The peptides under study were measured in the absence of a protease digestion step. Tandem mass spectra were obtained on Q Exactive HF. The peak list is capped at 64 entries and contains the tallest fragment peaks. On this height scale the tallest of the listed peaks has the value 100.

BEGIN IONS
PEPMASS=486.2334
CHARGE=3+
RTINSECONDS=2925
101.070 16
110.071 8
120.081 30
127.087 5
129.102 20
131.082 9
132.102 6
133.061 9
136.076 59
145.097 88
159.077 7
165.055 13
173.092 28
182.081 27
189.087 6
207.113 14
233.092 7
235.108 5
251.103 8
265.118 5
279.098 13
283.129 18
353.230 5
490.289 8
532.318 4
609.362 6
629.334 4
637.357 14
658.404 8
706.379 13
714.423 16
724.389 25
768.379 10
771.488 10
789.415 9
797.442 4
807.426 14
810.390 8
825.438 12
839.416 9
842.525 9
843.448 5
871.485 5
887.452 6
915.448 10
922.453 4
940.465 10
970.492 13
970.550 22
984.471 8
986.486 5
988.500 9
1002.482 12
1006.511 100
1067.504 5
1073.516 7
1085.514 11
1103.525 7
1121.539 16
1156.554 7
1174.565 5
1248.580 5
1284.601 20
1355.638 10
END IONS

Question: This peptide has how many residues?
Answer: 12 amino acid residues.

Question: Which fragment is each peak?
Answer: y1 at 182.081; y2 at 283.129; y6 at 810.390; y8 at 1006.511; y9 at 1121.539; y10 at 1284.601; y11 at 1355.638; b2 at 173.092; b8 at 940.465; b10 at 1174.565; y2-H2O at 265.118; y8-H2O at 988.500; y9-H2O at 1103.525; b8-H2O at 922.453; b10-H2O at 1156.554; a2 at 145.097; internal ST at 189.087; internal AY-CO at 207.113; internal AY at 235.108; internal YD-CO at 251.103; internal YD at 279.098; internal PVR at 353.230; internal PVRH at 490.289; internal PVRHF at 637.357; internal PVRHFS at 724.389; Imm-H at 110.071; Imm-F at 120.081; Imm-Y at 136.076

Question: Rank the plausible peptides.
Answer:
- TAYDPVRHFSTY | 0.99